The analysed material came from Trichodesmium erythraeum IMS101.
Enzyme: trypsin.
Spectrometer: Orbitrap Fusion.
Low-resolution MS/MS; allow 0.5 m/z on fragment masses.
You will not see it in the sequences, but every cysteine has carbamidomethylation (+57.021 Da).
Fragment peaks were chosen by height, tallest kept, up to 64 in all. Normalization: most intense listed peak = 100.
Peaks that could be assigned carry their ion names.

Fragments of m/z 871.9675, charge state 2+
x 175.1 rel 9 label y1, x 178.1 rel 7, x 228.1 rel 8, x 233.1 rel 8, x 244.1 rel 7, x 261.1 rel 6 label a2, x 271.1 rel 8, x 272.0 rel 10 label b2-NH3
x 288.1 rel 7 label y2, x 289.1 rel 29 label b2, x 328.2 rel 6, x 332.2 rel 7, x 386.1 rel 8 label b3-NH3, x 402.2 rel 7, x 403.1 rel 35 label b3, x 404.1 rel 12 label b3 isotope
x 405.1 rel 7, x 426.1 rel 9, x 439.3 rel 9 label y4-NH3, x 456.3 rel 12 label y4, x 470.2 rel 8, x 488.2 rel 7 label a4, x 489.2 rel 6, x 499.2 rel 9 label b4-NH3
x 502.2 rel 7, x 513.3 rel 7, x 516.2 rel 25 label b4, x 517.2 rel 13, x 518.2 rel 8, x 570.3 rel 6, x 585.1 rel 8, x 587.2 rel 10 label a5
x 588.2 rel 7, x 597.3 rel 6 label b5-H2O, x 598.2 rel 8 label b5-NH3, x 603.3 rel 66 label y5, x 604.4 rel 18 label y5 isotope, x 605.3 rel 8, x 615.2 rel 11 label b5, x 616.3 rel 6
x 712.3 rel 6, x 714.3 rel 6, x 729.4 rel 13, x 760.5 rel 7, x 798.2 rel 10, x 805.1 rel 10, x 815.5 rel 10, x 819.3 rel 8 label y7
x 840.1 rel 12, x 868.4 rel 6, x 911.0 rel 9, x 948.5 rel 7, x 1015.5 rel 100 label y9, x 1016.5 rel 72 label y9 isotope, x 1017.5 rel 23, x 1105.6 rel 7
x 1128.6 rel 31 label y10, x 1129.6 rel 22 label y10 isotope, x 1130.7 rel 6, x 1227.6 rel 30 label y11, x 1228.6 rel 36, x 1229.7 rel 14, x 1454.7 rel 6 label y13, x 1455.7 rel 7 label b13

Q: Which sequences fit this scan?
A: CQNIVIPVTDFPALR [very high]

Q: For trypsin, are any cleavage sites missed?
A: There are none.

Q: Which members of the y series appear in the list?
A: y1, y2, y4, y5, y7, y9, y10, y11 and y13.

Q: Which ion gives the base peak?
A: Identity of m/z 1015.5: y9 - the last 9 residues (PVTDFPALR), charge 1+.

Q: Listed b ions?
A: b2, b3, b4, b5 and b13.